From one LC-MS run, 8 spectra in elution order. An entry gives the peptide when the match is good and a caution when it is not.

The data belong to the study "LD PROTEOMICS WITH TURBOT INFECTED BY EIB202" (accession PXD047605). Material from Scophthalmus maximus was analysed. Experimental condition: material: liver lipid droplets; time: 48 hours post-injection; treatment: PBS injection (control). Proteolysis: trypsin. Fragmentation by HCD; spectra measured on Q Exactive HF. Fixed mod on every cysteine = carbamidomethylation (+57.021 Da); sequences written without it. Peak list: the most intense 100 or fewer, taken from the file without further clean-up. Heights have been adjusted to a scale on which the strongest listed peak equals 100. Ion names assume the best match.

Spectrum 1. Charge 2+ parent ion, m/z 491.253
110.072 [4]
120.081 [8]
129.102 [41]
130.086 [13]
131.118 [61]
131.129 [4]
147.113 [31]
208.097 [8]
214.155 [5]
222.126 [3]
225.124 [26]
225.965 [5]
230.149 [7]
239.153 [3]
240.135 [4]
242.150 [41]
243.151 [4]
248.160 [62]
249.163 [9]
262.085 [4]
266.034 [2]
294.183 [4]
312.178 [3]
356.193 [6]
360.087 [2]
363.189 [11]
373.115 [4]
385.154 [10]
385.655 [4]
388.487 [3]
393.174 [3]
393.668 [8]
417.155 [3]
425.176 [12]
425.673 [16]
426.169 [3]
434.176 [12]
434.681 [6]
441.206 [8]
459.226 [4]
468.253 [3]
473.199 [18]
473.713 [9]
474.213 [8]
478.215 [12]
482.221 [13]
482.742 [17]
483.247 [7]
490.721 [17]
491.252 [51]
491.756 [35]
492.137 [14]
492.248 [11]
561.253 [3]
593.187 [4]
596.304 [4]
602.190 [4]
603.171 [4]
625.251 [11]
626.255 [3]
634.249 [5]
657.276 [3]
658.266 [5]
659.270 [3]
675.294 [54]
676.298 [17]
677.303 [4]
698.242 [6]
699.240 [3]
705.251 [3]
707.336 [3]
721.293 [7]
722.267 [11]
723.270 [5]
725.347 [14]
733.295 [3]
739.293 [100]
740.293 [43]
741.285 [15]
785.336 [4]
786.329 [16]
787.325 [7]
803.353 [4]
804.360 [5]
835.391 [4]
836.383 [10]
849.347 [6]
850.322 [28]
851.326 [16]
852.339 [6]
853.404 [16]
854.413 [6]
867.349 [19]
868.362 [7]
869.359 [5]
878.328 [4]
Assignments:
y1 +K 147.113
y2 +F 294.183
y5 +QSS 596.304
y6 +E 725.347
y7 +Q 853.404
b7 835.391
y1-H2O 129.102
y1-NH3 130.086
y6-H2O 707.336
y7-NH3 836.383
b2-H2O 239.153
b2-NH3 240.135
precursor-NH3^2+ 482.742
precursor^2+ 491.252
Imm-F 120.081
precursor-NH3^2+ M+1 483.247
precursor^2+ M+1 491.756
y7 M+1 854.413
Possible sequences:
#1 KQEQSSFK (95%)
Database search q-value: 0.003
Precursor neutral mass: 980.491 Da
Another precursor seems to contribute: LQNM[Oxidation]DDTK [z=2] - b2 242.150, y2 248.160, b3 356.193, y3 363.189, y4 478.215, y5 625.251, y6 739.293, y7 867.349

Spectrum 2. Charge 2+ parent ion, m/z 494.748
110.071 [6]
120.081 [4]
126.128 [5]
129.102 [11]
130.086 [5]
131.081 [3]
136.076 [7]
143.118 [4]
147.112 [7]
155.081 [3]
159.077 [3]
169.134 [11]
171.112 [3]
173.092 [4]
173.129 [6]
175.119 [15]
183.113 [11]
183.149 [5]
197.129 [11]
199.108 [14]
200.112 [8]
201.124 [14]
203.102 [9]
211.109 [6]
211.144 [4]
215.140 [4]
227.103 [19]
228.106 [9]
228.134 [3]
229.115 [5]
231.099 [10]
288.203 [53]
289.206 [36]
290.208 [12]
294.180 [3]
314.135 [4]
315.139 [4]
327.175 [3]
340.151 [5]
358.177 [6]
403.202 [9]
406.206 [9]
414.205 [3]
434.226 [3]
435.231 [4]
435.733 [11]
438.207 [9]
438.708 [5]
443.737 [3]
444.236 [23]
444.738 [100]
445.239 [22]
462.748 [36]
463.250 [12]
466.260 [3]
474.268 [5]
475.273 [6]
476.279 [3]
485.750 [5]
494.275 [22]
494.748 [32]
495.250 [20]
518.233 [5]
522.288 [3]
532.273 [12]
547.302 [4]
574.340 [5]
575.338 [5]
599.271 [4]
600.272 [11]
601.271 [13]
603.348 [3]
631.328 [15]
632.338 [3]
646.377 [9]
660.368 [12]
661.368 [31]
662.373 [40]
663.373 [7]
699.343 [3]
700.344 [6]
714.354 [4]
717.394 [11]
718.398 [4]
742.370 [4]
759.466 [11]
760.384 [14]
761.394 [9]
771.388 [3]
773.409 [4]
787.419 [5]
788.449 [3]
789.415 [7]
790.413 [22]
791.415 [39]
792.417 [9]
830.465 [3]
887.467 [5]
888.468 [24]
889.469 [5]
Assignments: no assignments
Possible sequences: not identified
Precursor neutral mass: 987.481 Da

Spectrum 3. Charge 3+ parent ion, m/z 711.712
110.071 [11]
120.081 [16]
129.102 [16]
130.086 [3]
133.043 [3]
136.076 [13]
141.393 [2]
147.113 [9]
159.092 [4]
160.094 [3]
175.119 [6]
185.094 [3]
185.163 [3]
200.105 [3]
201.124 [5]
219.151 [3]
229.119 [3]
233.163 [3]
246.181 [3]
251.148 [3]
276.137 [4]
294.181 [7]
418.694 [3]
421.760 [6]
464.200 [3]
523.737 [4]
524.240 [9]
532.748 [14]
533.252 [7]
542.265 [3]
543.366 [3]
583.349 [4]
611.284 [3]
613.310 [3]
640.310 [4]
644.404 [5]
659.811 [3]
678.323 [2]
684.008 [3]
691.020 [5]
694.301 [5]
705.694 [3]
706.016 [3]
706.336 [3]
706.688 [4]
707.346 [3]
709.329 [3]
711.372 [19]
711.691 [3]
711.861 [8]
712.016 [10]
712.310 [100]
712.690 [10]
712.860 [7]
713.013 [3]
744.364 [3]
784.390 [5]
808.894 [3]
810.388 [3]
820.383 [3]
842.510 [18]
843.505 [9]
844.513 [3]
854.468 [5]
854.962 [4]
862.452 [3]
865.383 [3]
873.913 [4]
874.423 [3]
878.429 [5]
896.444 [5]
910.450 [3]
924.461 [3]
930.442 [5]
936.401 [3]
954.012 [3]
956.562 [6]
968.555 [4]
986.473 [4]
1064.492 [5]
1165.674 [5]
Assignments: no assignments
Possible sequences: none found
Precursor neutral mass: 2132.114 Da

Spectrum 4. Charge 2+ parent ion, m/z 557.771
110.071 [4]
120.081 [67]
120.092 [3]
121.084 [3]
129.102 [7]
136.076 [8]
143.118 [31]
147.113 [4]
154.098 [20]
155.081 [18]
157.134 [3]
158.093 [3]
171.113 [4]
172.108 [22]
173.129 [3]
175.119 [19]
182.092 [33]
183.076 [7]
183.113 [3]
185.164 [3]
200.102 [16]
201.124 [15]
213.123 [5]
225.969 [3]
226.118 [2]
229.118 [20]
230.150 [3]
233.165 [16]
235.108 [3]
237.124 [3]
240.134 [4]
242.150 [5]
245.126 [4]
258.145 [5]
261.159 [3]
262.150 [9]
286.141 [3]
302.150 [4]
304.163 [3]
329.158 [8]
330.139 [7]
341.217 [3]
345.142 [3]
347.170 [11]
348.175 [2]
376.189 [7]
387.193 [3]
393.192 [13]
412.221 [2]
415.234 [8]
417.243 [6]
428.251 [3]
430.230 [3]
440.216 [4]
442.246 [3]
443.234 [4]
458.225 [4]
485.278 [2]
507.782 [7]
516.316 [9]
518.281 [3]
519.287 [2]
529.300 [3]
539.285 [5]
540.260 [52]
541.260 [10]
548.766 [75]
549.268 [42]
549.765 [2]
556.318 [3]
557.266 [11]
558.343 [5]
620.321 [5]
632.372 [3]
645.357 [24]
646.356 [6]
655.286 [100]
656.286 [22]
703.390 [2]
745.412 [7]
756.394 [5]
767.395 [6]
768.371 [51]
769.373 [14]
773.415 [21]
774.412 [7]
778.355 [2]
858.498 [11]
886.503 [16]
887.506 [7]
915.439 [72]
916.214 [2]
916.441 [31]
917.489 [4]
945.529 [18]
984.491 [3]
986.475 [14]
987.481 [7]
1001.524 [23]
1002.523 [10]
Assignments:
y1 +R 175.119
y2 +S 262.150
y6 768.371
y7 +F 915.439
y7^2+ 458.225
y8 +A 986.475
b2 +QA 200.102
b3 +F 347.170
y1-NH3 158.093
y2-NH3 245.126
y4-NH3^2+ 237.124
b2-H2O 182.092
b2-NH3 183.076
b3-H2O 329.158
a2 172.108
precursor-H2O^2+ 548.766
int(LD-CO) 201.124
int(LD) 229.118
int(FL-CO) 233.165
int(FL) 261.159
int(FLD) 376.189
Imm-F 120.081
Imm-F M+1 121.084
b3 M+1 348.175
precursor-H2O^2+ M+1 549.268
precursor-H2O^2+ M+2 549.765
y6 M+1 769.373
y7 M+1 916.441
y8 M+1 987.481
Possible sequences:
#1 QAFMFLDSR (65%)
Precursor neutral mass: 1113.527 Da

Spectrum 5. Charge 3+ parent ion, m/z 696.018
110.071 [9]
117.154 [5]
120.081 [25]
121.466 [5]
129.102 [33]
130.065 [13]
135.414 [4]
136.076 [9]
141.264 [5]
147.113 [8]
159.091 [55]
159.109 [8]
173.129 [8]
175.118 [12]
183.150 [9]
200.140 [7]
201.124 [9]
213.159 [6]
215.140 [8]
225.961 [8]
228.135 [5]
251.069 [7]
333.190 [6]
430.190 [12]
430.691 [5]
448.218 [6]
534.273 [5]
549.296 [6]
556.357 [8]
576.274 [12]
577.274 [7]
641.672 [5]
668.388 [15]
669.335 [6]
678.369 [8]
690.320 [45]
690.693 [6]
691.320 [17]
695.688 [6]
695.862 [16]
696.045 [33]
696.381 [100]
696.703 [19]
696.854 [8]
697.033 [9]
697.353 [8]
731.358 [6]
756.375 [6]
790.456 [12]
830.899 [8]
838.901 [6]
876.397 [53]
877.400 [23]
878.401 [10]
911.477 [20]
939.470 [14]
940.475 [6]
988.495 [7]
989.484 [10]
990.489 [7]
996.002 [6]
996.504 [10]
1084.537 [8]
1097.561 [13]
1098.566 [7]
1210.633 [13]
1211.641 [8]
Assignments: no assignments
Possible sequences: unknown
Precursor neutral mass: 2085.032 Da

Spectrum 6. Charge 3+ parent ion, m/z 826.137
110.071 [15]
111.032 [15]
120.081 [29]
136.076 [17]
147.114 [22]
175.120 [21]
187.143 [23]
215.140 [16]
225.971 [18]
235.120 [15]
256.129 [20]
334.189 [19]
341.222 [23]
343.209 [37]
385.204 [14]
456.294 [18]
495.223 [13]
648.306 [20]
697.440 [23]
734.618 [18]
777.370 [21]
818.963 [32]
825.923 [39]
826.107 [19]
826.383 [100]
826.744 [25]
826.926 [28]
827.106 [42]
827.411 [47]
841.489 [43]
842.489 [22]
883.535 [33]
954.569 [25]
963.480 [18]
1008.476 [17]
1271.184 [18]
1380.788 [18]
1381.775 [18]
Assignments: no assignments
Possible sequences: none found
Precursor neutral mass: 2475.389 Da

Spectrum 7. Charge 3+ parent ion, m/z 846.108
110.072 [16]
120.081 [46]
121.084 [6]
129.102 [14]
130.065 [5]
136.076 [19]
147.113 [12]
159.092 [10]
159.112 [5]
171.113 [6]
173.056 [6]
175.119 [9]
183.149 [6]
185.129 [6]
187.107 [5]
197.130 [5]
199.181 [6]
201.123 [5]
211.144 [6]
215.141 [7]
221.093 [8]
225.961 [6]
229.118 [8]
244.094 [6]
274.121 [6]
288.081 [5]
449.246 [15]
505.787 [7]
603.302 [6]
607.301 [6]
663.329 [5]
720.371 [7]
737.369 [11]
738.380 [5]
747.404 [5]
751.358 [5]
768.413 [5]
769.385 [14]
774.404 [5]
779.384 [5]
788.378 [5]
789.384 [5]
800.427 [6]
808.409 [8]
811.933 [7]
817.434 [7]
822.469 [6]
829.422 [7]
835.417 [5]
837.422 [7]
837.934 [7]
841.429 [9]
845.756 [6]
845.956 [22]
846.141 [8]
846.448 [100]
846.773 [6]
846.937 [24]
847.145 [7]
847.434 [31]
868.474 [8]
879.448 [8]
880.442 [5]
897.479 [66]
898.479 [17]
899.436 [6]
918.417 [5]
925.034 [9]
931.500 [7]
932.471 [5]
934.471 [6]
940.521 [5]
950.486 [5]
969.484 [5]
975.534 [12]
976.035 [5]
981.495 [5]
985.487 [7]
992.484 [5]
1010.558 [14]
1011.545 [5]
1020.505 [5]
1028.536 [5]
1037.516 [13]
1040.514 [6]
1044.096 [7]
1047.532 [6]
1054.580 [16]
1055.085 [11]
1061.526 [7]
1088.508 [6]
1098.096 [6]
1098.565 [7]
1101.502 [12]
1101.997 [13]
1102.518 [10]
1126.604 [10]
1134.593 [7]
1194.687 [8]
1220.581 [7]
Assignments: no assignments
Possible sequences: unknown
Precursor neutral mass: 2535.302 Da

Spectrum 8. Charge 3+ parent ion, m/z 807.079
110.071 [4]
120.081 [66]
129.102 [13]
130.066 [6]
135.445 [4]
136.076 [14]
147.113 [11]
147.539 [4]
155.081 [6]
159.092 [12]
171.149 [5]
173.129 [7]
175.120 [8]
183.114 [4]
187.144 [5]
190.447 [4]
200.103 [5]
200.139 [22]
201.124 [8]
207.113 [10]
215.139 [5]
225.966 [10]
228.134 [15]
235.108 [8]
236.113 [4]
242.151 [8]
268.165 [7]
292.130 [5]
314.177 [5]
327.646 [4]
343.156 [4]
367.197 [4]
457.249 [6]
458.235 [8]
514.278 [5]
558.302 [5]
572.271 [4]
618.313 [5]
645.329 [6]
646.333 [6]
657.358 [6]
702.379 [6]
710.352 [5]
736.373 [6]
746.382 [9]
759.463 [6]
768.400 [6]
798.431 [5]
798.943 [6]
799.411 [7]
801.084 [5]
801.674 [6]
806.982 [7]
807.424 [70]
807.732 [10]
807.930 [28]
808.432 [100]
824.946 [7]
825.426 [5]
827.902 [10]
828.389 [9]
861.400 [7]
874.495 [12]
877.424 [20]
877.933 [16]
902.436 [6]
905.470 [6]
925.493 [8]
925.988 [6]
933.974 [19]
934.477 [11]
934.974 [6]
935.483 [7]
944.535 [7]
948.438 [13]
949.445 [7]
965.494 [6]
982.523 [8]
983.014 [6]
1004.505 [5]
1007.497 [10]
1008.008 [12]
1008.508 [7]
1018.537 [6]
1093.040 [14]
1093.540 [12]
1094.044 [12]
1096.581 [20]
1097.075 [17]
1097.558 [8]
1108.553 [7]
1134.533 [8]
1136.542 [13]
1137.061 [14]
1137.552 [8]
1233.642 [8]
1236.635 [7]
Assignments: no assignments
Possible sequences: none found
Precursor neutral mass: 2418.215 Da